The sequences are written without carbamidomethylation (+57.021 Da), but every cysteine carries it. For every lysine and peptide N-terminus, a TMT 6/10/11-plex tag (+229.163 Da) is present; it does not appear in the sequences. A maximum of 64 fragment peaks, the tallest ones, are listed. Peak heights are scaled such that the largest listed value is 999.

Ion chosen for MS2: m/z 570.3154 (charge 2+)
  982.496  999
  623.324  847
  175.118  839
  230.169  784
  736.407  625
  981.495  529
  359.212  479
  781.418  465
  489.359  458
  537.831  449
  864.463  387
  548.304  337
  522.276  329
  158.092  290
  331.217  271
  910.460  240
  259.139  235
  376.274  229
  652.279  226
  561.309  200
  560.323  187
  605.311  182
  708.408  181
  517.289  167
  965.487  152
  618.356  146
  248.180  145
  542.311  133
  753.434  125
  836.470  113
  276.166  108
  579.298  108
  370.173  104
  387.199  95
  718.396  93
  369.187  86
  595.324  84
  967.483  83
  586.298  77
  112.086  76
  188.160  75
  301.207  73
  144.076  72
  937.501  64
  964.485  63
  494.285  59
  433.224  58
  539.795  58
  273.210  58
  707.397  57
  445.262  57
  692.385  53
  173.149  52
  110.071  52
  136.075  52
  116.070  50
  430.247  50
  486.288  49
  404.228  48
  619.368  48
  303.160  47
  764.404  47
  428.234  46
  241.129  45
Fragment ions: [(623.32, "b3"), (175.12, "y1"), (230.17, "intact tag"), (736.41, "b4"), (359.21, "b1"), (781.42, "y6"), (864.46, "b5"), (522.28, "b2"), (158.09, "y1-NH3"), (331.22, "a1"), (259.14, "y2-NH3"), (561.31, "precursor-H2O 2+"), (605.31, "b3-H2O"), (708.41, "a4"), (618.36, "y5"), (836.47, "a5"), (276.17, "y2"), (387.20, "y3-NH3"), (718.40, "b4-H2O"), (595.32, "a3"), (112.09, "imm(R-NH3)"), (494.29, "a2"), (136.08, "imm(Y)"), (404.23, "y3")]
Peptide: EYTLQTR
Confidence in the match: confident
Could also be: nothing close
PTMs: only the fixed ones
Formula: C47[13C]4H83N12[15N]O16
Bond coverage: 6 of 6
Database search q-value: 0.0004
Neutral mass: 1138.616 Da
Residues the ladder does not order: none

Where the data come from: Species listed for the study: Homo sapiens and Mus musculus. Conditions of this sample: method: TMT isobaric labelling, high pH reversed-phase fractionation, nanoLC-MS/MS DDA; fraction: fraction 7. Digestion was done with trypsin. Spectra were acquired by HCD fragmentation.